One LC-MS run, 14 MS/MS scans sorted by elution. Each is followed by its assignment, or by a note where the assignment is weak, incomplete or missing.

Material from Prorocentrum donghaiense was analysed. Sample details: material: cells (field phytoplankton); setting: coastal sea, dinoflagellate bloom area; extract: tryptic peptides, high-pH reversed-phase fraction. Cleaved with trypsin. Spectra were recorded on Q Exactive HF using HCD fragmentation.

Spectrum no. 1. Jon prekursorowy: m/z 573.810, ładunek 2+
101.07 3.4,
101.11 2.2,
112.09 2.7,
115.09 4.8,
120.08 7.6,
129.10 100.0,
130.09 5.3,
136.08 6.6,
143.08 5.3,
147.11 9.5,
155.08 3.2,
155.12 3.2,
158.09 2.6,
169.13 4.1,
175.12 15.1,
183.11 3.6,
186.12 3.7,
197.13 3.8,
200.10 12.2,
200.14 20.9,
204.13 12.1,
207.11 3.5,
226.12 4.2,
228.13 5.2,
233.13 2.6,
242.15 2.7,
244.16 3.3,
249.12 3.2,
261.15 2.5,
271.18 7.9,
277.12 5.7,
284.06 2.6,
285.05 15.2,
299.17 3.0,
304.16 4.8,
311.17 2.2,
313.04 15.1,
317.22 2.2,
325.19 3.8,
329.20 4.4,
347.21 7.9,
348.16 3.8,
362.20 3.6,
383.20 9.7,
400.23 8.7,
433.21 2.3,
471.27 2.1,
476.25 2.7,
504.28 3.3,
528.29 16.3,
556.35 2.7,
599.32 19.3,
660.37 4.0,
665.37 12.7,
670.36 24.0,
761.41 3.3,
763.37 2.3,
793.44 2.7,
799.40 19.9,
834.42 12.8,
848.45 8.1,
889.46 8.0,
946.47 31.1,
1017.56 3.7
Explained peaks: [(175.12, "y1"), (400.23, "y4"), (471.27, "y5"), (528.29, "y6"), (599.32, "y7"), (670.36, "y8"), (799.40, "y9"), (946.47, "y10"), (200.14, "b2"), (347.21, "b3"), (476.25, "b4"), (158.09, "y1-NH3"), (383.20, "y4-NH3"), (183.11, "b2-NH3"), (329.20, "b3-H2O"), (200.10, "internal-AAG"), (226.12, "internal-GAP"), (348.16, "internal-FEA"), (101.11, "immonium K"), (112.09, "immonium R-NH3"), (120.08, "immonium F")]
Likeliest peptide: AKFEAAGAPGAR at M+1 (very strong)
Formula: C50H80N16O15; Theoretical neutral mass: 1144.5989 Da; Cleavages seen: 8 of 11

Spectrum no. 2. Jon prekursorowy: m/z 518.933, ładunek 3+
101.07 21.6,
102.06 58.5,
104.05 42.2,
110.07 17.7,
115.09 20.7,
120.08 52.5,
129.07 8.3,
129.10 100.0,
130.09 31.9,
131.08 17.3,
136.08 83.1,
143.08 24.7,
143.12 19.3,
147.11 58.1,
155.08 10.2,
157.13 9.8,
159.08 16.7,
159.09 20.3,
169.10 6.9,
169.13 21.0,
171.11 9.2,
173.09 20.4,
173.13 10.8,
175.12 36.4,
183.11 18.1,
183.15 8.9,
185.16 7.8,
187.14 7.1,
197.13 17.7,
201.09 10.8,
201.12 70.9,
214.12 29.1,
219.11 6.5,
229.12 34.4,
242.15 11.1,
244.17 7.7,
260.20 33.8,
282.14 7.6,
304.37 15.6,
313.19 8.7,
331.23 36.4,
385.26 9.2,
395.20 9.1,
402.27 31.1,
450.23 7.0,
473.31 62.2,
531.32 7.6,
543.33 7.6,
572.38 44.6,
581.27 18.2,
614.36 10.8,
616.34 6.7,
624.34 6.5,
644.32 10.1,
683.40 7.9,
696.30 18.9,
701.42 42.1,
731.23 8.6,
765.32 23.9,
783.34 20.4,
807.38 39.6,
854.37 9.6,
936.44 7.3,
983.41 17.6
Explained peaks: [(147.11, "y1"), (260.20, "y2"), (331.23, "y3"), (402.27, "y4"), (473.31, "y5"), (572.38, "y6"), (701.42, "y7"), (450.23, "b4"), (581.27, "b5"), (696.30, "b6"), (783.34, "b7"), (854.37, "b8"), (983.41, "b9"), (129.10, "y1-H2O"), (130.09, "y1-NH3"), (765.32, "b7-H2O"), (214.12, "internal-AAA"), (242.15, "internal-VAA"), (313.19, "internal-VAAA"), (104.05, "immonium M"), (136.08, "immonium Y")]
Likeliest peptide: KYASMDSAQ(+0.98)VAAALK (strong)
Formula: C67H111N17O23S; Theoretical neutral mass: 1553.7759 Da; Cleavages seen: 11 of 14

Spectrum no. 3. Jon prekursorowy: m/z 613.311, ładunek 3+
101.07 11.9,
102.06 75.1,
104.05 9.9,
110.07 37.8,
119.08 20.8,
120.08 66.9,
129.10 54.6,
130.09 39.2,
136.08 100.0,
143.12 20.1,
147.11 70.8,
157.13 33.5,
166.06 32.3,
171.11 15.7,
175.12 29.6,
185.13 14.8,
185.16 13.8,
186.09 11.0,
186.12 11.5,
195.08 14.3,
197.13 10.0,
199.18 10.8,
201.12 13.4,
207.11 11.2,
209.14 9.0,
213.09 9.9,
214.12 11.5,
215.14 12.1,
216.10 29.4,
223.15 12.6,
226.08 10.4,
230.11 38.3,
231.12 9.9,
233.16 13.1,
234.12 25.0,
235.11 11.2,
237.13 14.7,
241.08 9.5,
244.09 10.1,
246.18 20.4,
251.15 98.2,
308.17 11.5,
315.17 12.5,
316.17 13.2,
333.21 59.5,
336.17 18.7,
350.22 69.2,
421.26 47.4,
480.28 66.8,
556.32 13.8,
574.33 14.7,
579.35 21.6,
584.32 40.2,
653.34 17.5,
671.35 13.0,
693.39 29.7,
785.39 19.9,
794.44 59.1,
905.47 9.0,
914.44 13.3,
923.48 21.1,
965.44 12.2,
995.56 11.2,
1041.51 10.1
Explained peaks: [(147.11, "y1"), (246.18, "y2"), (333.21, "y3"), (480.28, "y4"), (579.35, "y5"), (693.39, "y6"), (794.44, "y7"), (923.48, "y8"), (251.15, "b2"), (350.22, "b3"), (421.26, "b4"), (584.32, "b5"), (671.35, "b6"), (785.39, "b7"), (914.44, "b8"), (129.10, "y1-H2O"), (130.09, "y1-NH3"), (905.47, "y8-H2O"), (653.34, "b6-H2O"), (223.15, "a2"), (556.32, "a5"), (143.12, "internal-VA-CO"), (171.11, "internal-VA"), (186.12, "internal-NV-CO"), (207.11, "internal-AY-CO"), (209.14, "internal-HV-CO"), (214.12, "internal-NV"), (216.10, "internal-TN"), (226.08, "internal-NE-H2O"), (235.11, "internal-AY"), (237.13, "internal-HV"), (244.09, "internal-NE"), (308.17, "internal-HVA"), (315.17, "internal-TNV"), (102.06, "immonium E"), (110.07, "immonium H"), (120.08, "immonium F"), (136.08, "immonium Y")]
Likeliest peptide: IHVAYSNEETNVFSVK at M+1 (very strong)
Formula: C82H125N21O27; Theoretical neutral mass: 1835.9054 Da; Cleavages seen: 14 of 15

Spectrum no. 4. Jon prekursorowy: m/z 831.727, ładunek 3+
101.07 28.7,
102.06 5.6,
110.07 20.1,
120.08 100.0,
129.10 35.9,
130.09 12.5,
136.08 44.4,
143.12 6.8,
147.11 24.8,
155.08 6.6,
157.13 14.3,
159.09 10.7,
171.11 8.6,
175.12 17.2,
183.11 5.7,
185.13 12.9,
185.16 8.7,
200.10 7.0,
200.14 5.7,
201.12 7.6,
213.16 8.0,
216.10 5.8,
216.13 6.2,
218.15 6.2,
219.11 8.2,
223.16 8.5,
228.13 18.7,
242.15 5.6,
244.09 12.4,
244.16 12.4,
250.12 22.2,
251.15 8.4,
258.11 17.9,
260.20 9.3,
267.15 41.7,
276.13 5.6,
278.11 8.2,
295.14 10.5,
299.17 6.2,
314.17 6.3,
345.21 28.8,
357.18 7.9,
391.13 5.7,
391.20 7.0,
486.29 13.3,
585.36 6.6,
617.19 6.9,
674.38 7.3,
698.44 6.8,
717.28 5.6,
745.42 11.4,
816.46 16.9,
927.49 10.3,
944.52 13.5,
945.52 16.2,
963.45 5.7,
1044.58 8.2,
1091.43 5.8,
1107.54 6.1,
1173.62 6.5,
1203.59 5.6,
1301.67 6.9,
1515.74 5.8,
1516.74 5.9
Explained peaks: [(147.11, "y1"), (345.21, "y3"), (674.38, "y6"), (745.42, "y7"), (816.46, "y8"), (944.52, "y9"), (295.14, "b2"), (1091.43, "b8"), (129.10, "y1-H2O"), (130.09, "y1-NH3"), (927.49, "y9-NH3"), (267.15, "a2"), (299.17, "internal-VQA"), (357.18, "internal-VQE"), (391.13, "internal-QDM(+15.99)"), (391.20, "internal-YVQ"), (101.07, "immonium Q"), (102.06, "immonium E"), (120.08, "immonium F"), (136.08, "immonium Y"), (945.52, "y9 isotope")]
Likeliest peptide: FFQDM(+15.99)QDYVQEVQAANSKPTK at M+3 (weak) / FFQDM(+15.99)QDYVQEVQ(+0.98)AANSKPTK at M+2 (very weak) / FFQDM(+15.99)QDYVQ(+0.98)EVQAANSKPTK at M+2 (very weak)
Either deamidation, or the instrument picked a heavier isotope.

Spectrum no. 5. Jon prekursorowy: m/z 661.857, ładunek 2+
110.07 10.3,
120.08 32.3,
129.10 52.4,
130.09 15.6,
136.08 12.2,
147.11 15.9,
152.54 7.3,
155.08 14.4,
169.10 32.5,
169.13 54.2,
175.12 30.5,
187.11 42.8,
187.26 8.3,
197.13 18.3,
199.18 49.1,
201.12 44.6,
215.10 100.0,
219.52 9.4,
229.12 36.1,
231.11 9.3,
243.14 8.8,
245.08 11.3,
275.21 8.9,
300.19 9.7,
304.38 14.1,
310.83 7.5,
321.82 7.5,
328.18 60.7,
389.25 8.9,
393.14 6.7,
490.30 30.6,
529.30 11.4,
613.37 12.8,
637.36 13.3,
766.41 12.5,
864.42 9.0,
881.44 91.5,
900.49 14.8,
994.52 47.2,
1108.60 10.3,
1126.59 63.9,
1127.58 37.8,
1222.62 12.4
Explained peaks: [(147.11, "y1"), (275.21, "y2"), (389.25, "y3"), (490.30, "y4"), (637.36, "y5"), (766.41, "y6"), (881.44, "y7"), (994.52, "y8"), (1222.62, "y10"), (215.10, "b2"), (328.18, "b3"), (129.10, "y1-H2O"), (130.09, "y1-NH3"), (864.42, "y7-NH3"), (187.11, "a2"), (300.19, "a3"), (201.12, "internal-DL-CO"), (229.12, "internal-DL"), (243.14, "internal-NK"), (120.08, "immonium F")]
Likeliest peptide: VDLIDEFTNKK at M+1 (very strong)
Formula: C59H96N14O20; Theoretical neutral mass: 1320.6925 Da; Cleavages seen: 10 of 10

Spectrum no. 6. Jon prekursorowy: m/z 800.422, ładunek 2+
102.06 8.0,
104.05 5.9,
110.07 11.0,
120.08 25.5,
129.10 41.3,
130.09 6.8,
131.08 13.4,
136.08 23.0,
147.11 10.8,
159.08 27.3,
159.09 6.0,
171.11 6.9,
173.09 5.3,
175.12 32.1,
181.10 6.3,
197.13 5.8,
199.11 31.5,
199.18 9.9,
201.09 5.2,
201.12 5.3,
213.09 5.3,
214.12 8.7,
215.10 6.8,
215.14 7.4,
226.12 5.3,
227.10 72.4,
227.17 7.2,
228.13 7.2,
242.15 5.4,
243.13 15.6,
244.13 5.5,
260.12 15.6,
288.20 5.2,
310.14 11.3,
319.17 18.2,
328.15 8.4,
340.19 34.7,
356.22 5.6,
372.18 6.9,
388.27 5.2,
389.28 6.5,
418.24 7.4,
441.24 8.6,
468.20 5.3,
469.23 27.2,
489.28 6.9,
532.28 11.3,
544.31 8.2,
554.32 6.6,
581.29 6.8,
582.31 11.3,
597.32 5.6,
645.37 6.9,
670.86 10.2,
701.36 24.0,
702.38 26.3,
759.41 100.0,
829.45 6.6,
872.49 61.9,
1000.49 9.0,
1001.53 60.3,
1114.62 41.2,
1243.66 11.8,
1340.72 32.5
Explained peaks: [(175.12, "y1"), (319.17, "y3"), (418.24, "y4"), (532.28, "y5"), (645.37, "y6"), (702.38, "y7"), (759.41, "y8"), (872.49, "y9"), (1001.53, "y10"), (1114.62, "y11"), (1243.66, "y12"), (1340.72, "y13"), (670.86, "y13²⁺"), (159.08, "b2"), (260.12, "b3"), (468.20, "b5-H2O"), (581.29, "b6-H2O"), (131.08, "a2"), (171.11, "internal-LG"), (173.09, "internal-AT"), (181.10, "internal-TP-H2O"), (199.11, "internal-TP"), (214.12, "internal-NV"), (215.14, "internal-EL-CO"), (226.12, "internal-VGS-H2O"), (227.10, "internal-PE"), (228.13, "internal-LN"), (243.13, "internal-EL"), (244.13, "internal-VGS"), (310.14, "internal-TPE-H2O"), (328.15, "internal-TPE"), (340.19, "internal-PEL"), (372.18, "internal-ELE"), (469.23, "internal-PELE"), (582.31, "internal-PELEL"), (102.06, "immonium E")]
Likeliest peptide: SATPELELGGLNVGSR (very strong)
Formula: C67H114N20O25; Theoretical neutral mass: 1598.8264 Da; Cleavages seen: 13 of 15

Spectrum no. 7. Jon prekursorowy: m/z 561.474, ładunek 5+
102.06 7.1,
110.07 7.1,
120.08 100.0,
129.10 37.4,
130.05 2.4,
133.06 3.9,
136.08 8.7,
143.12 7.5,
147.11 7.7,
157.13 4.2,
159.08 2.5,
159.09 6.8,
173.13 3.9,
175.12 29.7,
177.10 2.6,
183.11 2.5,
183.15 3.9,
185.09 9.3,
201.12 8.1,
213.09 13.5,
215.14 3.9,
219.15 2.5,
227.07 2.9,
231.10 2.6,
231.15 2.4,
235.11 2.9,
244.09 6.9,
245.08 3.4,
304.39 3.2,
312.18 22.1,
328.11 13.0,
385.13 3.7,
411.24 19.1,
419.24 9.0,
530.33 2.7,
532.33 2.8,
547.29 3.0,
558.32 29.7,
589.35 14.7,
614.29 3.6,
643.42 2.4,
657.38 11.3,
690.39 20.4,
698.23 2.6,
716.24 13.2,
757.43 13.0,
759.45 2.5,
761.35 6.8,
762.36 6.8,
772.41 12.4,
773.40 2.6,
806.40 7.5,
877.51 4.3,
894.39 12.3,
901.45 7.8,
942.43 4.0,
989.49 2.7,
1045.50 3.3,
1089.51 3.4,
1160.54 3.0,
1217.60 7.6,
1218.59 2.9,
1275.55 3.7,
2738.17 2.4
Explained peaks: nothing assigned
Likeliest peptide: no confident match

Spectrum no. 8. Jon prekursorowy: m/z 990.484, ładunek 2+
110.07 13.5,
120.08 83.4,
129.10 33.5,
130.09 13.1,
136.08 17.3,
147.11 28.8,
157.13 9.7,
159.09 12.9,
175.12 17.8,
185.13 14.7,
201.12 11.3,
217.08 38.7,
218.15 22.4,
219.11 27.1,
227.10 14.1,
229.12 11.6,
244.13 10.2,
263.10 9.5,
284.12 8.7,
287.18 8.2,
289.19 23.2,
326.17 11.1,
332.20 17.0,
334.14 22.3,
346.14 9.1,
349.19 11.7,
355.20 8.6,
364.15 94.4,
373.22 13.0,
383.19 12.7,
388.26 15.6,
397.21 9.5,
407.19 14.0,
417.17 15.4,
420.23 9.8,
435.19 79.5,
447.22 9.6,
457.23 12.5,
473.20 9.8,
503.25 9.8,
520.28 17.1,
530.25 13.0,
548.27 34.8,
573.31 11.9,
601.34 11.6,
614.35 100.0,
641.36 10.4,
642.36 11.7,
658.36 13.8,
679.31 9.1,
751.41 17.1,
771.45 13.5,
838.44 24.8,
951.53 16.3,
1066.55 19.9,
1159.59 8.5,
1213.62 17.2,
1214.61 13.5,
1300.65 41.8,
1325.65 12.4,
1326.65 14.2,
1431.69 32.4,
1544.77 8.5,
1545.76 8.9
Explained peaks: [(147.11, "y1"), (218.15, "y2"), (289.19, "y3"), (388.26, "y4"), (614.35, "y6"), (751.41, "y7"), (838.44, "y8"), (951.53, "y9"), (1066.55, "y10"), (1213.62, "y11"), (1300.65, "y12"), (1431.69, "y13"), (1544.77, "y14"), (217.08, "b2"), (364.15, "b3"), (435.19, "b4"), (548.27, "b5"), (679.31, "b6"), (129.10, "y1-H2O"), (130.09, "y1-NH3"), (201.12, "y2-NH3"), (346.14, "b3-H2O"), (417.17, "b4-H2O"), (407.19, "a4"), (520.28, "a5"), (157.13, "internal-AL-CO"), (185.13, "internal-AL"), (219.11, "internal-FA"), (227.10, "internal-PE"), (229.12, "internal-DI"), (263.10, "internal-DF"), (326.17, "internal-PEV"), (332.20, "internal-FAL"), (334.14, "internal-DFA"), (397.21, "internal-PEVA"), (447.22, "internal-DFAL"), (110.07, "immonium H"), (120.08, "immonium F")]
Likeliest peptide: TDFALMSFDISHPEVAAK at M+1 (very strong)
Formula: C89H135N21O28S; Theoretical neutral mass: 1977.9506 Da; Cleavages seen: 15 of 17

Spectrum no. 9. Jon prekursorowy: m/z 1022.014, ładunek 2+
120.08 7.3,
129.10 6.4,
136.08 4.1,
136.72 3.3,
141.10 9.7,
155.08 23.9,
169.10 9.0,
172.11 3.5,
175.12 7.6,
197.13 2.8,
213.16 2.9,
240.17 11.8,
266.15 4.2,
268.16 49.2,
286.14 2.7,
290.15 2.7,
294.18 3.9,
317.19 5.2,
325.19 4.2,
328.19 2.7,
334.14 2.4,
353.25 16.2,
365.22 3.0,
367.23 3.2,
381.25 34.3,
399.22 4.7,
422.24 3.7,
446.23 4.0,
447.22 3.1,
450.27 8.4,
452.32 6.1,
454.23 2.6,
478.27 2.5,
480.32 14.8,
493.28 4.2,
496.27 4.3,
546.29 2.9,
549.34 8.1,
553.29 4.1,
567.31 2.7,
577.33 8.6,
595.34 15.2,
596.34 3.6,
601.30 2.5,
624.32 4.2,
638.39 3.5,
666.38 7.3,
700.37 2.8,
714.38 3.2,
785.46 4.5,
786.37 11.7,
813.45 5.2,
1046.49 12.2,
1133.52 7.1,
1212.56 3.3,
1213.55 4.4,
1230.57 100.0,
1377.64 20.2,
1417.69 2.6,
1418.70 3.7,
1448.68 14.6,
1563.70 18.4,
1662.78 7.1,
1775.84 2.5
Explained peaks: [(175.12, "y1"), (317.19, "y3"), (446.23, "y4"), (786.37, "y7"), (1046.49, "y9"), (1133.52, "y10"), (1230.57, "y11"), (1377.64, "y12"), (1448.68, "y13"), (1563.70, "y14"), (1662.78, "y15"), (155.08, "b2"), (268.16, "b3"), (381.25, "b4"), (480.32, "b5"), (595.34, "b6"), (666.38, "b7"), (813.45, "b8"), (1212.56, "y11-H2O"), (1213.55, "y11-NH3"), (577.33, "b6-H2O"), (240.17, "a3"), (353.25, "a4"), (452.32, "a5"), (638.39, "a7"), (213.16, "internal-LV"), (286.14, "internal-VDA"), (334.14, "internal-DAF"), (399.22, "internal-LVDA"), (120.08, "immonium F"), (136.08, "immonium Y")]
Likeliest peptide: PGILVDAFPSPYPNEEAAR (very strong)
Formula: C93H139N23O29; Theoretical neutral mass: 2042.0109 Da; Cleavages seen: 13 of 18

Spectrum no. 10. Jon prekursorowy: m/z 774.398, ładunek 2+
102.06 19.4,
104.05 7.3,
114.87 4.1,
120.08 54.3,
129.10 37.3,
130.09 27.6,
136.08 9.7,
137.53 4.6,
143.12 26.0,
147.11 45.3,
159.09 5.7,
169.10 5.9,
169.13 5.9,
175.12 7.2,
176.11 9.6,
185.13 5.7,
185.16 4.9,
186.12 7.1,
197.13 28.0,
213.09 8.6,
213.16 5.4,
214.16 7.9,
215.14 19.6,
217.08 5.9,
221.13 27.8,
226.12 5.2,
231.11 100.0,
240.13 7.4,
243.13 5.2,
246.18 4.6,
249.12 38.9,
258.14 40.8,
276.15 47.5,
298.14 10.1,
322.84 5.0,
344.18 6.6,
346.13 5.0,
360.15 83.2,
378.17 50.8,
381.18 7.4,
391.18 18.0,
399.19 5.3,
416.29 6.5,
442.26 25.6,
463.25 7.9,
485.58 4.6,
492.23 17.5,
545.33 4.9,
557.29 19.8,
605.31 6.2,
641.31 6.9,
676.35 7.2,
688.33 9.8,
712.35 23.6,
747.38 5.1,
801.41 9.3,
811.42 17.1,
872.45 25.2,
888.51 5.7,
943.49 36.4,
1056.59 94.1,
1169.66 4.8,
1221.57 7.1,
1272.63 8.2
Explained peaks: [(147.11, "y1"), (276.15, "y2"), (391.18, "y3"), (492.23, "y4"), (605.31, "y5"), (676.35, "y6"), (747.38, "y7"), (1221.57, "y11"), (214.16, "b2"), (442.26, "b4"), (557.29, "b5"), (688.33, "b6"), (801.41, "b7"), (872.45, "b8"), (943.49, "b9"), (1056.59, "b10"), (1272.63, "b12"), (129.10, "y1-H2O"), (130.09, "y1-NH3"), (258.14, "y2-H2O"), (197.13, "b2-NH3"), (185.13, "internal-AI"), (215.14, "internal-LT"), (217.08, "internal-TD"), (346.13, "internal-TDE"), (102.06, "immonium E"), (104.05, "immonium M")]
Likeliest peptide: K(+14.02)AIDDMIAALTDEK (strong)
Formula: C66H114N16O24S; Theoretical neutral mass: 1546.7913 Da; Cleavages seen: 12 of 13

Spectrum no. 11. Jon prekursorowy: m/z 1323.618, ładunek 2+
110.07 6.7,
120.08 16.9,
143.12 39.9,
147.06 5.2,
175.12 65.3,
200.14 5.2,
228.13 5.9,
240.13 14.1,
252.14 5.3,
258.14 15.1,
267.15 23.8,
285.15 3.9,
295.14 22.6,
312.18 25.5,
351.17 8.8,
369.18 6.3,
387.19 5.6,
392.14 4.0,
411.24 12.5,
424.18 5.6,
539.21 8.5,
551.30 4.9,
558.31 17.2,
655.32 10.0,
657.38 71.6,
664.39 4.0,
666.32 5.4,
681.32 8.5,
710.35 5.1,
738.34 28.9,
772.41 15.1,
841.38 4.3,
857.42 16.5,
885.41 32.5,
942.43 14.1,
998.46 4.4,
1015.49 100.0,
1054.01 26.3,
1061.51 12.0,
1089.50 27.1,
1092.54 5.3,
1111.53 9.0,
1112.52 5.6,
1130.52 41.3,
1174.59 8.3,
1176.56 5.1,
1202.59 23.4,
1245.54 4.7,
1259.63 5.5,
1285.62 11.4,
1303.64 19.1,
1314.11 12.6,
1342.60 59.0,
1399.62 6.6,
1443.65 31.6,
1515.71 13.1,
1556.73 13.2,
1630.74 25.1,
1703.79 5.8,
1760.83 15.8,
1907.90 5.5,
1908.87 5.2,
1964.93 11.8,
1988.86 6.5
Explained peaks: [(175.12, "y1"), (312.18, "y2"), (411.24, "y3"), (558.31, "y4"), (657.38, "y5"), (772.41, "y6"), (1015.49, "y9"), (1130.52, "y10"), (1054.01, "y19²⁺"), (1111.53, "y20²⁺"), (295.14, "b2"), (424.18, "b3"), (539.21, "b4"), (1515.71, "b13"), (1630.74, "b14"), (1988.86, "b18"), (998.46, "y9-NH3"), (1112.52, "y10-H2O"), (267.15, "a2"), (1314.11, "precursor-H2O²⁺"), (392.14, "internal-FED"), (110.07, "immonium H"), (120.08, "immonium F")]
Likeliest peptide: FFEDKGFGFITPEDGGEDVFVHR at M+1 (very strong)
Formula: C123H169N29O37; Theoretical neutral mass: 2644.2234 Da; Cleavages seen: 11 of 22

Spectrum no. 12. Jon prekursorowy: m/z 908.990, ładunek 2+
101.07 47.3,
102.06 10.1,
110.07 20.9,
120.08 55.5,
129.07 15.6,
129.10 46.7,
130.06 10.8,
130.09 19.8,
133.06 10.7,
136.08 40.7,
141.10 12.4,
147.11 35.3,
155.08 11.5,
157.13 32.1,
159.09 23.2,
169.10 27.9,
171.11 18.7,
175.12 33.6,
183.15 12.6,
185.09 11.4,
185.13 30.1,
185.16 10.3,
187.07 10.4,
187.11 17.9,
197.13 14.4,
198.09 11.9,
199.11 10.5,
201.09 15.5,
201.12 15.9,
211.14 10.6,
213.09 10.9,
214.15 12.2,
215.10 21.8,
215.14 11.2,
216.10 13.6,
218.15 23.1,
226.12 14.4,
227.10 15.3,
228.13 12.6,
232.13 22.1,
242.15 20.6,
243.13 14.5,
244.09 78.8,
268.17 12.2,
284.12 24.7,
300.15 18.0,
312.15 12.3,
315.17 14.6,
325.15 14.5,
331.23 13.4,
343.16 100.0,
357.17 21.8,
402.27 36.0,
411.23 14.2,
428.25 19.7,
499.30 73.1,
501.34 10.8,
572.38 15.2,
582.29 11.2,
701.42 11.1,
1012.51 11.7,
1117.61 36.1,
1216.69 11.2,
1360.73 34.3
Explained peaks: [(147.11, "y1"), (218.15, "y2"), (331.23, "y3"), (402.27, "y4"), (501.34, "y5"), (572.38, "y6"), (701.42, "y7"), (1117.61, "y11"), (1216.69, "y12"), (1360.73, "y14"), (215.10, "b2"), (343.16, "b3"), (129.10, "y1-H2O"), (130.09, "y1-NH3"), (201.12, "y2-NH3"), (325.15, "b3-H2O"), (582.29, "b6-H2O"), (187.11, "a2"), (315.17, "a3"), (242.15, "internal-AVA"), (300.15, "internal-EAV"), (357.17, "internal-N(+0.98)QI"), (101.07, "immonium Q"), (102.06, "immonium E")]
Likeliest peptide: VN(+0.98)QIGSVSESIEAVALAK at M+1 (strong)
Formula: C78H134N20O29; Theoretical neutral mass: 1814.9626 Da; Cleavages seen: 12 of 17

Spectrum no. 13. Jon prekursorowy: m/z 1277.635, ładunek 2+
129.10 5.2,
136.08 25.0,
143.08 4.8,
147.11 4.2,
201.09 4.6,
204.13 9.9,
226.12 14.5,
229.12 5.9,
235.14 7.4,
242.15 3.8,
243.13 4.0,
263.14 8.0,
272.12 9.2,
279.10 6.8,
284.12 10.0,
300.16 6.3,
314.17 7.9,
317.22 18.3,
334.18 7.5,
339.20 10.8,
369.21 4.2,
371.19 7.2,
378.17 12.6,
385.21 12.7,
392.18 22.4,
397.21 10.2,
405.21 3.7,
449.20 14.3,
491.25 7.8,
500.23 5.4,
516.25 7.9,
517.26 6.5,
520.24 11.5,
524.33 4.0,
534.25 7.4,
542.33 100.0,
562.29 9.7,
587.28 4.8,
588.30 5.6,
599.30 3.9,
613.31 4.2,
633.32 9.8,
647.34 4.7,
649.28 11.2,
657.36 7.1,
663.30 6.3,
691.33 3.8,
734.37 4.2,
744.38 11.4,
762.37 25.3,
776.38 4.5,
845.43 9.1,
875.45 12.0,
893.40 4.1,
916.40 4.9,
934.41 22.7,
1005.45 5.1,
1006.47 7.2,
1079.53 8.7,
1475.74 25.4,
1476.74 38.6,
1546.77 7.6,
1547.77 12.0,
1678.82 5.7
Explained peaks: [(147.11, "y1"), (204.13, "y2"), (317.22, "y3"), (542.33, "y5"), (657.36, "y6"), (845.43, "y8"), (1079.53, "y10"), (1475.74, "y14"), (1546.77, "y15"), (229.12, "b2"), (392.18, "b3"), (491.25, "b4"), (562.29, "b5"), (633.32, "b6"), (762.37, "b7"), (875.45, "b8"), (129.10, "y1-H2O"), (734.37, "a7"), (143.08, "internal-AA"), (201.09, "internal-AE"), (226.12, "internal-PQ"), (235.14, "internal-YV-CO"), (242.15, "internal-QL"), (243.13, "internal-EL"), (263.14, "internal-YV"), (272.12, "internal-AAE"), (279.10, "internal-DY"), (284.12, "internal-PGE"), (300.16, "internal-GEI"), (314.17, "internal-AEL"), (334.18, "internal-YVA"), (339.20, "internal-PQL"), (371.19, "internal-VAAE"), (378.17, "internal-DYV"), (385.21, "internal-AAEL"), (397.21, "internal-PGEI"), (405.21, "internal-YVAA"), (449.20, "internal-DYVA"), (136.08, "immonium Y"), (1476.74, "y14 isotope"), (1547.77, "y15 isotope")]
Likeliest peptide: LDYVAAELMAPGEISFTSDPQLGK at M+2 (very strong)
Formula: C114H178N26O38S; Theoretical neutral mass: 2551.2516 Da; Cleavages seen: 16 of 23

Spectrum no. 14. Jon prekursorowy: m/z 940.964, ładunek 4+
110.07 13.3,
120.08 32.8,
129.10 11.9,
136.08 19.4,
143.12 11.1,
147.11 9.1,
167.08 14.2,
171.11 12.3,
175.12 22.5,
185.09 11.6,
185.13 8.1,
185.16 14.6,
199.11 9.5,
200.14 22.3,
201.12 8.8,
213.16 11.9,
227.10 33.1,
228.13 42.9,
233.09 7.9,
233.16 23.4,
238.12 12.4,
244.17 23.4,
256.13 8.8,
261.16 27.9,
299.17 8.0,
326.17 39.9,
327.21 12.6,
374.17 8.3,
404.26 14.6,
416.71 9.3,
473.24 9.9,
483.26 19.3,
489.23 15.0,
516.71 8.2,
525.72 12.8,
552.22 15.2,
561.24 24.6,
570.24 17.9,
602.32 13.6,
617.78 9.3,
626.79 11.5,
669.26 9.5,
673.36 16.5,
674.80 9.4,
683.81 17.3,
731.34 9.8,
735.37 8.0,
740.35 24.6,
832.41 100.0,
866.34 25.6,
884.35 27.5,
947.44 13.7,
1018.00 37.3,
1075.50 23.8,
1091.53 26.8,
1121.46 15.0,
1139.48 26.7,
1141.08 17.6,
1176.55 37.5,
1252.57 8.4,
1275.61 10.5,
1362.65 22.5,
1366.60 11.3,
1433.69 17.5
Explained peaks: [(175.12, "y1"), (404.26, "y3"), (832.41, "y7"), (416.71, "y7²⁺"), (947.44, "y8"), (1075.50, "y10"), (1176.55, "y11"), (1275.61, "y12"), (1362.65, "y13"), (1433.69, "y14"), (1018.00, "y19²⁺"), (1091.53, "y20²⁺"), (1141.08, "y21²⁺"), (884.35, "b9"), (1139.48, "b12"), (570.24, "b12²⁺"), (1252.57, "b13"), (626.79, "b13²⁺"), (1366.60, "b14"), (683.81, "b14²⁺"), (740.35, "b15²⁺"), (866.34, "b9-H2O"), (525.72, "b11-H2O²⁺"), (1121.46, "b12-H2O"), (561.24, "b12-H2O²⁺"), (617.78, "b13-H2O²⁺"), (674.80, "b14-H2O²⁺"), (731.34, "b15-H2O²⁺"), (233.09, "a2"), (167.08, "internal-SP-H2O"), (185.09, "internal-SP"), (185.13, "internal-AL"), (185.16, "internal-IV-CO"), (199.11, "internal-PE-CO"), (200.14, "internal-LN-CO"), (201.12, "internal-VT"), (213.16, "internal-IV"), (227.10, "internal-PE"), (228.13, "internal-LN"), (238.12, "internal-PSA-H2O"), (256.13, "internal-PSA"), (299.17, "internal-ALN"), (326.17, "internal-PEV"), (374.17, "internal-FPE"), (473.24, "internal-VFPE"), (483.26, "internal-PSALN"), (489.23, "internal-PEVY"), (602.32, "internal-PEVYL"), (673.36, "internal-PEVYLA"), (110.07, "immonium H"), (120.08, "immonium F"), (136.08, "immonium Y")]
Likeliest peptide: EMAAHAEGSPSALNIVFPEVYLASVTGADPSEDTKR at M+1 (strong)
Formula: C163H255N43O57S; Theoretical neutral mass: 3758.8098 Da; Cleavages seen: 16 of 35